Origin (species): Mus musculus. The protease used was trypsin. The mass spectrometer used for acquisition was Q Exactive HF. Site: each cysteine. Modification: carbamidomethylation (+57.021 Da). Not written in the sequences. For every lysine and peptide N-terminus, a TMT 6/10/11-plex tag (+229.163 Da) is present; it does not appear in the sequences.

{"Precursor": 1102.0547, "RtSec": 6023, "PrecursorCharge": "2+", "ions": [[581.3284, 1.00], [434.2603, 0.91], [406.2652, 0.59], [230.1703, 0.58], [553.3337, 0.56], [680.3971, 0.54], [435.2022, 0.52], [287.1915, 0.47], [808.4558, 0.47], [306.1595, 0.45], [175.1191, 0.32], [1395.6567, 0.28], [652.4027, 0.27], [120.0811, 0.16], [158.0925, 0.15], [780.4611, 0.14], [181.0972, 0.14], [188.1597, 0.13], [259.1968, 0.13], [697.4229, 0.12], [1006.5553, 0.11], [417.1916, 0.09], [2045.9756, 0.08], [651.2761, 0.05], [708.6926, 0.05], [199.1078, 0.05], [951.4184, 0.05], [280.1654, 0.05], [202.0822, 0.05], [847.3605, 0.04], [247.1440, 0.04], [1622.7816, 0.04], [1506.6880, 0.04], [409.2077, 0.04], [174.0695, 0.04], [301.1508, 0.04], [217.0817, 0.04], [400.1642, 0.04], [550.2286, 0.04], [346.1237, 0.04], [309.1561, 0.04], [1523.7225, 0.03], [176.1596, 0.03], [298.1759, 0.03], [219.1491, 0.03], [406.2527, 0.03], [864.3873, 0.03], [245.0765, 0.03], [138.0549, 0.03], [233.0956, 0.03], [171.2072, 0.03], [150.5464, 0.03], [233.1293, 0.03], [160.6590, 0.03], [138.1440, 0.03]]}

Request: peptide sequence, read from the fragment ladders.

In neutral form, the 2+ precursor at m/z 1102.0547 has a mass of 2202.095 Da.

y series, read from the C-terminus, starting from water plus a proton (19.018):
y1 175.1191: +156.1013 = R
y2 306.1595: +131.0404 = M
y3 435.2022: +129.0427 = E
y4 550.2286: +115.0264 = D
y5 651.2761: +101.0475 = T
y7 864.3873: +213.1112 = a gap (could be G + R, or N + V, in either order)
y8 951.4184: +87.0311 = S
y 1395.6567: +444.2383 = an unread stretch
y 1523.7225: +128.0658 = Q
y 1622.7816: +99.0591 = V
From: last y ion; to: whole peptide (MH+); difference: 580.32 = an unread stretch

The b ladder begins at 1.007 (a proton) and is read from the N-terminus:
b1 287.1915: +286.1842 = G with the terminal +229.16
b2 434.2603: +147.0688 = F
b3 581.3284: +147.0681 = F
b4 680.3971: +99.0687 = V
b5 808.4558: +128.0587 = Q
b7 1006.5553: +198.0995 = a gap (could be P + T, in either order)

Given the precursor mass, the b ion at 1006.5553 and the y ion at 951.4184 break bonds that are 246.14 apart: a gap (could be F + V, in either order)

Partial sequence: GFFVQ{198.0995}{246.14}S{213.1112}TDEMR.

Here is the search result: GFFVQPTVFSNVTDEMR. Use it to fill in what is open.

The gap of 198.0995 is PT, calculated 198.100.
The gap of 246.14 is VF, calculated 246.137.
The gap of 213.1112 is NV, calculated 213.111.
The peptide's calculated mass is 2202.098 Da.

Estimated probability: 99%
What each peak is: 581.3284 b3, 434.2603 b2, 406.2652 a2, 230.1703 intact tag, 553.3337 a3, 680.3971 b4, 435.2022 y3, 287.1915 b1, 808.4558 b5, 306.1595 y2, 175.1191 y1, 1395.6567 y12, 652.4027 a4, 120.0811 immonium F, 158.0925 y1-NH3, 780.4611 a5, 181.0972 internal PT-H2O, 259.1968 a1, 1006.5553 b7, 417.1916 y3-H2O, 651.2761 y5, 199.1078 internal PT, 951.4184 y8, 280.1654 internal PTV-H2O, 202.0822 internal SN, 847.3605 y7-NH3, 247.1440 internal FV, 1622.7816 y14, 1506.6880 y13-NH3, 301.1508 internal SNV, 217.0817 internal TD, 550.2286 y4, 346.1237 internal TDE, 1523.7225 y13, 298.1759 internal PTV, 219.1491 internal FV-CO, 864.3873 y7, 245.0765 internal DE